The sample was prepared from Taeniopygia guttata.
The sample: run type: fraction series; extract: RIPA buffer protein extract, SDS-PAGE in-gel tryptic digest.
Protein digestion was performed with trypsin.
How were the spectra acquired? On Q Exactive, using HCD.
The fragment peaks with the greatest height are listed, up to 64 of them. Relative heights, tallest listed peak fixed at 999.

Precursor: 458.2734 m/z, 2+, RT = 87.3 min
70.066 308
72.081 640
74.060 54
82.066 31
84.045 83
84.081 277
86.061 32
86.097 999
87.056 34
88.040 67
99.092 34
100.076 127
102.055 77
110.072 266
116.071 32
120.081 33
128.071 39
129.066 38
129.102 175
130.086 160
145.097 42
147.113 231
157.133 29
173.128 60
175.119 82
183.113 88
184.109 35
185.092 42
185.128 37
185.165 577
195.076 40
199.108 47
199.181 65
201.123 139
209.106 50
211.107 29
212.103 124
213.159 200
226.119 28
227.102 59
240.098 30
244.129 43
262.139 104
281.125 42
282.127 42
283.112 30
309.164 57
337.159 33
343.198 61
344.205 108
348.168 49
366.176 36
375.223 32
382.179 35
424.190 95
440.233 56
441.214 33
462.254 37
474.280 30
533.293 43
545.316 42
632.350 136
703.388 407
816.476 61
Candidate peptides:
- VLASALWR	secure
Modified residues: none
Molecular formula: C43H70N12O10
Error: -1.7 ppm
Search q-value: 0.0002
Source protein: Ubiquinol-cytochrome c reductase complex assembly factor 1 (LOC100226846, H0YZI8)
Protein positions: 234-241
Protein's organism: Taeniopygia guttata
Fragment ions: 175.12 is y1; 474.28 is y3; 545.32 is y4; 632.35 is y5; 703.39 is y6; 816.48 is y7; 213.16 is b2; 343.20 is y6-H2O++; 185.17 is a2; 157.13 is internal LA-CO; 185.13 is internal LA; 72.08 is imm. V; 86.10 is imm. L/I